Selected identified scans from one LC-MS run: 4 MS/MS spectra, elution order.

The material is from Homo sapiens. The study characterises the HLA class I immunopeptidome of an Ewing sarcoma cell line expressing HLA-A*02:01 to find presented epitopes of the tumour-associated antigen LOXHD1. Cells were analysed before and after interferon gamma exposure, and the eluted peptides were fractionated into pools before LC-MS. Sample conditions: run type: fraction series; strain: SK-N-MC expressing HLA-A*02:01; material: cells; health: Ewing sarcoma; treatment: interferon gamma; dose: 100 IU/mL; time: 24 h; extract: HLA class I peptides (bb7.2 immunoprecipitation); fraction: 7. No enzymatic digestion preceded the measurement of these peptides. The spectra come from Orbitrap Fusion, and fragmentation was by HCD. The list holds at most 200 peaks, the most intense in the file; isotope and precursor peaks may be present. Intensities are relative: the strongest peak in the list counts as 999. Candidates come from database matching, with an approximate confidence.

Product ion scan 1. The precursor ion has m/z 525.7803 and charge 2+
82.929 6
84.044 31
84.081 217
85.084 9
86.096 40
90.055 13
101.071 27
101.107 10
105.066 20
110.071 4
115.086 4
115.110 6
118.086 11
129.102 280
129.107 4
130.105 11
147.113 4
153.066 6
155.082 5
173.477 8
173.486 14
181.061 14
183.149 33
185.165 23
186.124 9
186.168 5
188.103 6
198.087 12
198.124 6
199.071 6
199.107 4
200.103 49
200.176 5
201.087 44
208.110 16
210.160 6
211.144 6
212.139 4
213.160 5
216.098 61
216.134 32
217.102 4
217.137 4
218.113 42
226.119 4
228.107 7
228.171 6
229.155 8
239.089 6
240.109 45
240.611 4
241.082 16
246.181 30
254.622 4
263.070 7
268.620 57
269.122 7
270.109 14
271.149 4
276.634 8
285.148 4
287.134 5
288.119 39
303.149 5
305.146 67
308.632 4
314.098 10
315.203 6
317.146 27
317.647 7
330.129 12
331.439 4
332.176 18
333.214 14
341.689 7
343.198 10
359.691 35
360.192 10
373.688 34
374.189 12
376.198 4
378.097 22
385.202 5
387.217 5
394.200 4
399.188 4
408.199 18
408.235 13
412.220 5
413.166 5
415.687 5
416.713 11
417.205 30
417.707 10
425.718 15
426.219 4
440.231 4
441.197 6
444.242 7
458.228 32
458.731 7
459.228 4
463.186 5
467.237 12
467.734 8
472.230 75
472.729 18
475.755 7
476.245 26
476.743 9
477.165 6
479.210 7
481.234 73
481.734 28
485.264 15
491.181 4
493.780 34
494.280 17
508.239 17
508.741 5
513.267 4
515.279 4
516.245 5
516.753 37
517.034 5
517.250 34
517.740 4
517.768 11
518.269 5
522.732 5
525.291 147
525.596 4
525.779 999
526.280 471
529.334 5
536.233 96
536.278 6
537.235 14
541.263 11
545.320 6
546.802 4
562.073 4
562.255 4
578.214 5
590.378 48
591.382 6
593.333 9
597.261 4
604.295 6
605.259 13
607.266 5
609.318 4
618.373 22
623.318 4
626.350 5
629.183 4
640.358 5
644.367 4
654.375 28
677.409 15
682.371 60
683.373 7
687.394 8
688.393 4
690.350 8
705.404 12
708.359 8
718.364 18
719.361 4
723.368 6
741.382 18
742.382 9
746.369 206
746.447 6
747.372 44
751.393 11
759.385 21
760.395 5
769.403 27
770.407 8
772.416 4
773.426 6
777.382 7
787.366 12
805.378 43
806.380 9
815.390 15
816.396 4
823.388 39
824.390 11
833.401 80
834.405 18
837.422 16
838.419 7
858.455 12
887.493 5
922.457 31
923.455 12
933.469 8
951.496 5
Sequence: KVDDM(ox)LSKV
Match probability: 0.90
Mods: oxidation on M5 | Share of listed intensity explained: 43% | Bonds covered: 8 of 8 | From protein: Polycomb protein SUZ12 (SUZ12, Q15022) | Location: 133-141 | Order not fixed by the main ion series: none
Peak identities:
ion	m/z
imm K-17	84.081
imm K-17 M+1	85.084
imm L/I	86.096
a1	101.107
y1	118.086
a2	200.176
b2-18	210.160
b2-17	211.144
b2	228.171
y2-17	229.155
y2	246.181
a3	315.203
y3	333.214
b3	343.198
b4-17	441.197
b4	458.228
b4 M+1	459.228
b8^2	467.237
p-64^2	493.780
p-64^2 M+1	494.280
p^2	525.779
p^2 M+1	526.280
y5-64	529.334
b5-64	541.263
y5	593.333
b5	605.259
y6-64	644.367
y6-18	690.350
y6	708.359
b7-64	741.382
b7-64 M+1	742.382
y7-64	759.385
y7-64 M+1	760.395
a7	777.382
b7-18	787.366
b7	805.378
b7 M+1	806.380
y7	823.388
y7 M+1	824.390
y8-64	858.455
y8	922.457
y8 M+1	923.455
b8	933.469

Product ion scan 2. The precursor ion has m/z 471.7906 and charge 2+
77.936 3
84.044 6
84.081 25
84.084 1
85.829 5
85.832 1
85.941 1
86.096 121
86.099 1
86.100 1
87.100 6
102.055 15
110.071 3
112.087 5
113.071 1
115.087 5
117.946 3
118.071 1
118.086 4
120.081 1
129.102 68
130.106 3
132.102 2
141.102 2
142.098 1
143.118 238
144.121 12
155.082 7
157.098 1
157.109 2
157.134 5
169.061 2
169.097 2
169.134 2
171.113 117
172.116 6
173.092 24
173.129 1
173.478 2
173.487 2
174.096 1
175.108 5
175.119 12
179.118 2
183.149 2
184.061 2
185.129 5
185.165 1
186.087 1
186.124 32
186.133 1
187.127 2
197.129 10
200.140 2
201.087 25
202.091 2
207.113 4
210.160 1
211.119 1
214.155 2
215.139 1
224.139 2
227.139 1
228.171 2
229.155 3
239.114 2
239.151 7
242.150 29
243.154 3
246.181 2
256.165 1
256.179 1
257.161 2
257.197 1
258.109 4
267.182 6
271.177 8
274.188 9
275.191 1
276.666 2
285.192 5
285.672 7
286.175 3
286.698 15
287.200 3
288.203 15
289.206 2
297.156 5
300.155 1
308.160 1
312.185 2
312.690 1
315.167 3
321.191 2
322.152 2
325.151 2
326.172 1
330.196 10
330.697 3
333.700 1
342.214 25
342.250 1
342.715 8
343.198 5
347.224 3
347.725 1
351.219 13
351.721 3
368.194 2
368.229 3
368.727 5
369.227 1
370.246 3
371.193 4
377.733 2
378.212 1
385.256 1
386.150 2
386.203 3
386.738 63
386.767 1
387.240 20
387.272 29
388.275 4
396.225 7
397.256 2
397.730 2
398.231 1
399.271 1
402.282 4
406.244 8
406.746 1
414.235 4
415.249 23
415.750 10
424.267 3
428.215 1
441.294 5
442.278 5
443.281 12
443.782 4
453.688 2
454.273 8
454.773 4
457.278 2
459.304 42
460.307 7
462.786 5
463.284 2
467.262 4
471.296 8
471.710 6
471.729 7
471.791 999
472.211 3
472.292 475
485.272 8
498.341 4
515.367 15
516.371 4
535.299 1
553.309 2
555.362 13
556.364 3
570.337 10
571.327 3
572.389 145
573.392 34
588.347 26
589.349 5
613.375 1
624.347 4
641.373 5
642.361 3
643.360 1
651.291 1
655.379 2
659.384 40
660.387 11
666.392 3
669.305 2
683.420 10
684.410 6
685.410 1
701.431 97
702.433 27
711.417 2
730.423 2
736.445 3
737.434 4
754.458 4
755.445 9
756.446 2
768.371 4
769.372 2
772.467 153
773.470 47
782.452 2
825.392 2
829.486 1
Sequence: GLAEGKVRL
Match probability: 0.99
Mods: none | Share of listed intensity explained: 84% | Bonds covered: 8 of 8 | From protein: Intraflagellar transport protein 172 homolog (IFT172, Q9UG01) | Location: 129-137 | Order not fixed by the main ion series: none
Peak identities:
ion	m/z
imm E-18	84.044
imm K-17	84.081
imm L/I	86.096
imm L/I M+1	87.100
imm E	102.055
imm R-17	112.087
y1	132.102
a2	143.118
a2 M+1	144.121
internal-LA-28	157.134
b2	171.113
b2 M+1	172.116
internal-AE-28	173.092
internal-LA	185.129
internal-GK	186.124
internal-GK M+1	187.127
internal-AE	201.087
internal-AE M+1	202.091
a3	214.155
b3-18	224.139
internal-KV	228.171
b3	242.150
b3 M+1	243.154
internal-VR	256.179
internal-AEG	258.109
y2-17	271.177
internal-GKV	285.192
y5^2	286.698
y5^2 M+1	287.200
y2	288.203
y2 M+1	289.206
internal-EGK-18	297.156
internal-EGK	315.167
y6-18^2	342.214
y6-18^2 M+1	342.715
a4	343.198
y6^2	351.219
y6^2 M+1	351.721
y3-17	370.246
b4	371.193
y7-18^2	377.733
internal-AEGK	386.203
y7^2	386.738
y7^2 M+1	387.240
y3	387.272
y3 M+1	388.275
b8-17^2	397.730
b8-17^2 M+1	398.231
b8^2	406.244
b8^2 M+1	406.746
internal-EGKV	414.235
b5	428.215
internal-GKVR	441.294
y8^2	443.281
y8^2 M+1	443.782
p-18^2	462.786
p-18^2 M+1	463.284
p^2	471.791
p^2 M+1	472.292
y4-17	498.341
y4	515.367
y4 M+1	516.371
y5-17	555.362
y5-17 M+1	556.364
y5	572.389
y5 M+1	573.392
b7	655.379
y6-18	683.420
y6-17	684.410
y6-17 M+1	685.410
y6	701.431
y6 M+1	702.433
y7-18	754.458
y7-17	755.445
y7-17 M+1	756.446
y7	772.467
y7 M+1	773.470

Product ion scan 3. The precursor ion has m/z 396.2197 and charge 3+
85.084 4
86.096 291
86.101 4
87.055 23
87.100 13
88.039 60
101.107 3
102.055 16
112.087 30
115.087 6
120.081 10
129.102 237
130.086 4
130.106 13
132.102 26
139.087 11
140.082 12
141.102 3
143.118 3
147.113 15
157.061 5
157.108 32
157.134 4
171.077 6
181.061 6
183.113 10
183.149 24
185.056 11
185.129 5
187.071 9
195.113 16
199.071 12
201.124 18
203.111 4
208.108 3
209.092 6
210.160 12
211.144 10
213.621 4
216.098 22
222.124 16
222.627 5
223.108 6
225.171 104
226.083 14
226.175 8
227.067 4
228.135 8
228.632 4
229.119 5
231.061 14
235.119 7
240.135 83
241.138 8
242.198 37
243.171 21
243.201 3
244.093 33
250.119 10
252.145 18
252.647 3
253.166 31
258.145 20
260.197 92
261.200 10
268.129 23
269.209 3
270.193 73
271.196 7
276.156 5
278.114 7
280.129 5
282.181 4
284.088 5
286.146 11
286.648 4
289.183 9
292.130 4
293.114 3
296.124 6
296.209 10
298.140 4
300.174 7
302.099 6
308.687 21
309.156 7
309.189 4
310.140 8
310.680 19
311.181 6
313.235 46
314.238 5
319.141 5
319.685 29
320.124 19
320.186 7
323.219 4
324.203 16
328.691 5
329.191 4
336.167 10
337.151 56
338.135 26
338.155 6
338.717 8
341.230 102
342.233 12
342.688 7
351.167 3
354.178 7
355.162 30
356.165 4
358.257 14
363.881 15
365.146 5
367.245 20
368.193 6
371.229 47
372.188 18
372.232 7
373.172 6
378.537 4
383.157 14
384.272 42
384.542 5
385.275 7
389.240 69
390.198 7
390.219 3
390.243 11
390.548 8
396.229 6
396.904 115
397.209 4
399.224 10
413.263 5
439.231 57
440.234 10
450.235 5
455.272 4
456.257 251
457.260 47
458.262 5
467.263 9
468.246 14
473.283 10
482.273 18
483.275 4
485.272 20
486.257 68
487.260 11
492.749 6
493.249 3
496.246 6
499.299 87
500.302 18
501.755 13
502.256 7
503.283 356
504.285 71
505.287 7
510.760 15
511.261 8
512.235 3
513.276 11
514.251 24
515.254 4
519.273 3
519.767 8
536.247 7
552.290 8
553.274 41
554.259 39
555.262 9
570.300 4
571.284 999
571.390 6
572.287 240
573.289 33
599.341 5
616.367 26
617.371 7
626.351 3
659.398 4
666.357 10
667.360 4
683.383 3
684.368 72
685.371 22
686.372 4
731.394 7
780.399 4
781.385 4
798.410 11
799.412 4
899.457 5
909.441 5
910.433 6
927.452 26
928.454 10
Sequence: RLADDLNEKI
Match probability: 0.99
Mods: none | Share of listed intensity explained: 71% | Bonds covered: 8 of 9 | Order not fixed by the main ion series: R1-L2
Peak identities:
ion	m/z
imm L/I	86.096
imm N	87.055
imm L/I M+1	87.100
imm D	88.039
imm K	101.107
imm E	102.055
imm R-17	112.087
y1	132.102
internal-LA-28	157.134
internal-LA	185.129
internal-AD	187.071
internal-DL-28	201.124
internal-NE-28	216.098
internal-NE-18	226.083
internal-LN	228.135
b4^2	228.632
internal-DL	229.119
internal-DD	231.061
internal-EK-18	240.135
internal-EK-18 M+1	241.138
a2	242.198
y2-17	243.171
a2 M+1	243.201
internal-NE	244.093
y4^2	252.145
y4^2 M+1	252.647
b2-17	253.166
internal-EK	258.145
y2	260.197
y2 M+1	261.200
b2	270.193
b2 M+1	271.196
b5^2	286.146
b5^2 M+1	286.648
y5-17^2	300.174
internal-ADD	302.099
y5^2	308.687
y5^2 M+1	309.189
a3	313.235
a3 M+1	314.238
b3-18	323.219
b3-17	324.203
b3	341.230
b3 M+1	342.233
b6^2	342.688
internal-NEK-18	354.178
y3-18	371.229
internal-NEK	372.188
y3-18 M+1	372.232
y3	389.240
p-18^3	390.219
y3 M+1	390.243
p-17^3	390.548
b4-17	439.231
b4-17 M+1	440.234
b4	456.257
b4 M+1	457.260
b4 M+2	458.262
y4-18	485.272
y4-17	486.257
y4-17 M+1	487.260
y4	503.283
y4 M+1	504.285
y4 M+2	505.287
b9-18^2	519.273
b9-17^2	519.767
b5-18	553.274
b5-17	554.259
b5-17 M+1	555.262
b5	571.284
b5 M+1	572.287
b5 M+2	573.289
y5-17	599.341
y5	616.367
y5 M+1	617.371
b6-18	666.357
b6-18 M+1	667.360
b6	684.368
b6 M+1	685.371
b6 M+2	686.372
y6	731.394
b7-18	780.399
b7-17	781.385
b7	798.410
b7 M+1	799.412
a8	899.457
b8-18	909.441
b8-17	910.433
b8	927.452
b8 M+1	928.454

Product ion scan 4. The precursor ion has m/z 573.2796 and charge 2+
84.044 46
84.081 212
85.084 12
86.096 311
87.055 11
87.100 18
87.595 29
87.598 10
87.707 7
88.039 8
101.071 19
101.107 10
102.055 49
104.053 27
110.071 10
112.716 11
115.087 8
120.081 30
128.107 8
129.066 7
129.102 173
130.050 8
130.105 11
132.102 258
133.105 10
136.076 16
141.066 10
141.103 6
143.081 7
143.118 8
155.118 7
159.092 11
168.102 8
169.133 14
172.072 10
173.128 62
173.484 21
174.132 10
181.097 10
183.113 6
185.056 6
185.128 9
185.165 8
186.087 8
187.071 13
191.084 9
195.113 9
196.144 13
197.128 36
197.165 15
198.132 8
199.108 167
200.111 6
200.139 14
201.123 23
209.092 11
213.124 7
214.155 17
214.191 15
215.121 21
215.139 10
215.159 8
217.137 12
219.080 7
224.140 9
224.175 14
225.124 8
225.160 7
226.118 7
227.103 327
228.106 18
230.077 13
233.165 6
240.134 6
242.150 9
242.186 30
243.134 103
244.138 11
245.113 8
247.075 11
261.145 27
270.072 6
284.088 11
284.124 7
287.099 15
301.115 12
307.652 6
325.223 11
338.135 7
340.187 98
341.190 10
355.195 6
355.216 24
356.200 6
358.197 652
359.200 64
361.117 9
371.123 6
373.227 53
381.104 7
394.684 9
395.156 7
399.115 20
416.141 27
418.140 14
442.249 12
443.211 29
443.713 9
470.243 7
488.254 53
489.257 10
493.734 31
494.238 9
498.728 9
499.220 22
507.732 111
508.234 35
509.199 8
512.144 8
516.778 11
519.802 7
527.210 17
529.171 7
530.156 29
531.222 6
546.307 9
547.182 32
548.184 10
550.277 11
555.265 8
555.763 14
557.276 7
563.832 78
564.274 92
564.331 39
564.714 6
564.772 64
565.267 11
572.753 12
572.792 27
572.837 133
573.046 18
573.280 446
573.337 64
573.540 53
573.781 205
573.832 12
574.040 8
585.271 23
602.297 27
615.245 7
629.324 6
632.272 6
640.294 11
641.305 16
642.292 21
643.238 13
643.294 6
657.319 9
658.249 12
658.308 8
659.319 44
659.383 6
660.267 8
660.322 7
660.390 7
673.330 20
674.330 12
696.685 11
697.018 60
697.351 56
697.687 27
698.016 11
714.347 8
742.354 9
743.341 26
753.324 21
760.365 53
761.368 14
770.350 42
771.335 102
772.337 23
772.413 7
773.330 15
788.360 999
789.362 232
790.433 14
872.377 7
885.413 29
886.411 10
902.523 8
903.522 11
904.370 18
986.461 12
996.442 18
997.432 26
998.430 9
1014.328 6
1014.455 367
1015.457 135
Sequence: KLMDNGEPEL
Match probability: 0.99
Mods: none | Share of listed intensity explained: 76% | Bonds covered: 8 of 9 | From protein: ATPase MORC2 (MORC2, Q9Y6X9) | Location: 205-214 | Order not fixed by the main ion series: K1-L2
Peak identities:
ion	m/z
imm E-18	84.044
imm K-17	84.081
imm K-17 M+1	85.084
imm L/I	86.096
imm N	87.055
imm L/I M+1	87.100
imm D	88.039
a1	101.107
imm E	102.055
imm M	104.053
y1	132.102
y1 M+1	133.105
internal-NG	172.072
internal-GE	187.071
internal-EP-28	199.108
internal-EP-28 M+1	200.111
internal-EP-18	209.092
a2	214.191
internal-MD-28	219.080
b2-18	224.175
b2-17	225.160
internal-EP	227.103
internal-EP M+1	228.106
internal-DN	230.077
b2	242.186
y2-18	243.134
y2-18 M+1	244.138
internal-MD	247.075
y2	261.145
internal-GEP	284.124
internal-DNG	287.099
internal-NGE	301.115
y3-18	340.187
y3-18 M+1	341.190
b3-18	355.216
b3-17	356.200
y3	358.197
y3 M+1	359.200
internal-MDN	361.117
b3	373.227
b7^2	394.684
internal-DNGE	416.141
internal-MDNG	418.140
b8^2	443.211
b8^2 M+1	443.713
b4-18	470.243
b4	488.254
b4 M+1	489.257
b9-18^2	498.728
b9-17^2	499.220
b9^2	507.732
b9^2 M+1	508.234
p-18^2	564.274
p-18^2 M+1	564.772
p^2	573.280
p^2 M+1	573.781
b5-17	585.271
b5	602.297
y6-18	640.294
b6-18	641.305
b6-17	642.292
b6-17 M+1	643.294
y6	658.308
b6	659.319
b6 M+1	660.322
a7	760.365
a7 M+1	761.368
b7-18	770.350
b7-17	771.335
b7-17 M+1	772.337
y7	773.330
b7	788.360
b7 M+1	789.362
b8	885.413
b8 M+1	886.411
y8	904.370
a9	986.461
b9-18	996.442
b9-17	997.432
b9-17 M+1	998.430
b9	1014.455
b9 M+1	1015.457